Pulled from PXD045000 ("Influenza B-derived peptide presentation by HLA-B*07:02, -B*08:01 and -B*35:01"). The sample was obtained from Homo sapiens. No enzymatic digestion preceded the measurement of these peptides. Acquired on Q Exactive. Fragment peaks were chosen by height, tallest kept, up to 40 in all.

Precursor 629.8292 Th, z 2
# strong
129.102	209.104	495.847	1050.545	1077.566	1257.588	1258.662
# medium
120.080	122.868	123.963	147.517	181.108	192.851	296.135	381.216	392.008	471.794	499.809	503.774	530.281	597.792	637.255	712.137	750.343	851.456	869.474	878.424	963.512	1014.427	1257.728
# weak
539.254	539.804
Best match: HASPEDIKKAY, 99%
Modified residues: none; Molecular formula: C56H87N15O18; Intensity explained: 36%; Source protein: DnaJ homolog subfamily B member 6 (DNAJB6, O75190); Location: 13-23; Measured neutral mass: 1257.644 Da; Order taken from the database: H1-A2, P4-D6
Labelled peaks: a2 at 181.108 | b2 at 209.104 | b3 at 296.135 | y3 at 381.216 | b9(2+) at 503.774 | b10-H2O(2+) at 530.281 | b6 at 637.255 | b7 at 750.343 | y8 at 963.512 | y9 at 1050.545 | b10 at 1077.566